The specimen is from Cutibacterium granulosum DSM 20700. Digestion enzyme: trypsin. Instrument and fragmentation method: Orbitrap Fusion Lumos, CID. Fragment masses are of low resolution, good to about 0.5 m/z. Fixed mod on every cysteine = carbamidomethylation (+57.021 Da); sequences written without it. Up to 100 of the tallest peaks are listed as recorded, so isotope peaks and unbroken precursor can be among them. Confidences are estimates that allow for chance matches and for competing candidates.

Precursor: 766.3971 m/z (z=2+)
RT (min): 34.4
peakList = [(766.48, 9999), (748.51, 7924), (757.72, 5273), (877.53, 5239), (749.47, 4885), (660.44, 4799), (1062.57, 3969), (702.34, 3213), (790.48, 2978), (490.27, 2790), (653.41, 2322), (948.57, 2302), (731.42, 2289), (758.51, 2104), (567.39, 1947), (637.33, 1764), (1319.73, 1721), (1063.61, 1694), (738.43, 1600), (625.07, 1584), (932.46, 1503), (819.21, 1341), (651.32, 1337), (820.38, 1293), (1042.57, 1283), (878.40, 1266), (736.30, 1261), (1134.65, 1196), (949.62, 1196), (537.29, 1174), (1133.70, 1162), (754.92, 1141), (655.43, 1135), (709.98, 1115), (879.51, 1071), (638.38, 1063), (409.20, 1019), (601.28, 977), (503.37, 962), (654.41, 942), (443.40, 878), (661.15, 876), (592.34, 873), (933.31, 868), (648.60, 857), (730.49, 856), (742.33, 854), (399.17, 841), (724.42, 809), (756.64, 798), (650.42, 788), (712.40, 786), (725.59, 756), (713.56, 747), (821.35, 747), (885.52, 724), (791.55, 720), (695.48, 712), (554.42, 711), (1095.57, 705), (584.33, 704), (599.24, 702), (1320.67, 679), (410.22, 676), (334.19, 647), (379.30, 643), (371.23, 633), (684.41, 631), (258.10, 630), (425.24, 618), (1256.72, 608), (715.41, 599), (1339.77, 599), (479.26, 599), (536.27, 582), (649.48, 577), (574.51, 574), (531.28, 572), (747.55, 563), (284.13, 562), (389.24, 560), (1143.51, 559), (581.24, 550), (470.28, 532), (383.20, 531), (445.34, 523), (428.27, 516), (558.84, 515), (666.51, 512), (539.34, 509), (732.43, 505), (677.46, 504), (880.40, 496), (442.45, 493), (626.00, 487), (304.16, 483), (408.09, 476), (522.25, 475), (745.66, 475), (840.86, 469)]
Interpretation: LVADANASHYTLTR (99%)
Modified residues: none
Formula: C66H106N20O22
Mass error: +0.4 ppm
Bonds covered: 12 of 13
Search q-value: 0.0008
Measured neutral mass: 1530.780 Da
Residues the ladder does not order: T13-R14
Peak assignments: [(389.24, "y3 +LTR"), (490.27, "y4 +T"), (653.41, "y5 +Y"), (790.48, "y6 +H"), (877.53, "y7 +S"), (948.57, "y8 +A"), (1062.57, "y9 +N"), (1133.70, "y10 +A"), (625.07, "y11++ +D"), (1319.73, "y12 +A"), (660.44, "y12++"), (709.98, "y13++ +V"), (284.13, "b3 +LVA"), (399.17, "b4 +D"), (470.28, "b5 +A"), (584.33, "b6 +N"), (655.43, "b7 +A"), (742.33, "b8 +S"), (1042.57, "b10 +HY"), (1143.51, "b11 +T"), (1256.72, "b12 +L"), (637.33, "b7-H2O"), (724.42, "b8-H2O"), (1339.77, "b13-H2O"), (442.45, "a5"), (567.39, "b6-NH3 or y10++"), (757.72, "parent-H2O++"), (654.41, "y5 isotope"), (791.55, "y6 isotope"), (878.40, "y7 isotope"), (949.62, "y8 isotope"), (1063.61, "y9 isotope"), (1320.67, "y12 isotope")]